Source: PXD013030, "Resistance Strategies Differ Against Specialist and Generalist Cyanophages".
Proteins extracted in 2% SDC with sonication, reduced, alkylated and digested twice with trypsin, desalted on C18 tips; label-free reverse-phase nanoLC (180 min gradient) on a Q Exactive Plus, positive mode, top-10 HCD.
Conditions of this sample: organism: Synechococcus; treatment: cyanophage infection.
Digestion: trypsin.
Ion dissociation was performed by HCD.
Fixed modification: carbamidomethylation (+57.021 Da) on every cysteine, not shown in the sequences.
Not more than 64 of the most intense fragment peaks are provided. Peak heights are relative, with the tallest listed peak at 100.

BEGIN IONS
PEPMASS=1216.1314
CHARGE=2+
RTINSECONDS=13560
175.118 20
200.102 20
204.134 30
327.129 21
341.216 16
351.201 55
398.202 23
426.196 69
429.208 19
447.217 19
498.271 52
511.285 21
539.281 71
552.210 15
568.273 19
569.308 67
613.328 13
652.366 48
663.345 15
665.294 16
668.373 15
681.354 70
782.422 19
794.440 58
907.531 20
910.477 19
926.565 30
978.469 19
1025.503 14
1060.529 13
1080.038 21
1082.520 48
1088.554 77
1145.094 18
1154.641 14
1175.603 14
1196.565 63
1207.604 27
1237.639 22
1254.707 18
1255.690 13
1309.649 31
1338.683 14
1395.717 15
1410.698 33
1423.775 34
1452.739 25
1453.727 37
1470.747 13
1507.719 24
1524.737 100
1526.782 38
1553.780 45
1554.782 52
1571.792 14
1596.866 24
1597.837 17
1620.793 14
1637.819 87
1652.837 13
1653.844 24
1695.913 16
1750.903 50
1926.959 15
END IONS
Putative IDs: unidentified
Precursor neutral mass: 2430.248 Da